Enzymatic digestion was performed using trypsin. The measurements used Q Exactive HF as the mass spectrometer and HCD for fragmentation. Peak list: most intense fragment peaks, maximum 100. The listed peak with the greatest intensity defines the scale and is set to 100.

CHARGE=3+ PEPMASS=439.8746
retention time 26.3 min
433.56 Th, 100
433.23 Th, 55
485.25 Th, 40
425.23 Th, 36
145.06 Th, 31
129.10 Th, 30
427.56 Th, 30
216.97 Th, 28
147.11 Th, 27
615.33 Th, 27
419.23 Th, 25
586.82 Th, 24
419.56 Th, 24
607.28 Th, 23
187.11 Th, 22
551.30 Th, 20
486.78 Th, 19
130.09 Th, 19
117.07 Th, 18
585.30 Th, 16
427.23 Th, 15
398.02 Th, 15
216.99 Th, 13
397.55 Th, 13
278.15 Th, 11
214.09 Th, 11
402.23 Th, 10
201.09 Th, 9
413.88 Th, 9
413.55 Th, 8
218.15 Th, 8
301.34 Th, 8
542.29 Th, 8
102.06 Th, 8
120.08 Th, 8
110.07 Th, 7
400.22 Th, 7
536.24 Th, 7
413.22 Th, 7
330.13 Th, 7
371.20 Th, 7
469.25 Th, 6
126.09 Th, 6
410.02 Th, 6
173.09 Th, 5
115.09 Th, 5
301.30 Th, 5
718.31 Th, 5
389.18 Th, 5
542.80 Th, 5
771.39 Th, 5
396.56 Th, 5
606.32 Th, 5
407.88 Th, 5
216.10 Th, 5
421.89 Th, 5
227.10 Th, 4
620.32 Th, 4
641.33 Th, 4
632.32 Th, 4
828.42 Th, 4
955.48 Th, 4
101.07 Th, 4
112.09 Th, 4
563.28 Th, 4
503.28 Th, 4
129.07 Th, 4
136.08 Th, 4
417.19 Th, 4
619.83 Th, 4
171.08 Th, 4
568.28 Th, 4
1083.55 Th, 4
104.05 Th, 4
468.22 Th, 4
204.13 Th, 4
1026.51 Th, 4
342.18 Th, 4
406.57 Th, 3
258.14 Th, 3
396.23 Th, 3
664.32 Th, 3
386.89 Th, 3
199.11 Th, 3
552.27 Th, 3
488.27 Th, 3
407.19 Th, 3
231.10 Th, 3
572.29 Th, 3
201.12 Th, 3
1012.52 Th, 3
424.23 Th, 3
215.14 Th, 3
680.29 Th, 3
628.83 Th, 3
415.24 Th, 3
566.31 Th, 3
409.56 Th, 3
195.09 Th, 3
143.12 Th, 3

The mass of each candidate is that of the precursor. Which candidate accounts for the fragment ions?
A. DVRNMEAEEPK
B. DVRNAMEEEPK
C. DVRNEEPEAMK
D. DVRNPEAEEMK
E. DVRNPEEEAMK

Answer: D
Matches among the b and y ions: 6 for A, 6 for B, 6 for C, 9 for D and 7 for E.

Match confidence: firm
Identified fragments: b4 (485.25), y1-H2O (129.10), y1 (147.11), y5 (607.28), a2 (187.11), y1-NH3 (130.09), y2 (278.15), imm E (102.06), y4 (536.24), b3 (371.20), y6-H2O (718.31), y3-H2O (389.18), imm R-NH3 (112.09), y7^2 (417.19), imm M (104.05), b4-NH3 (468.22), y9^2 (552.27), y3 (407.19)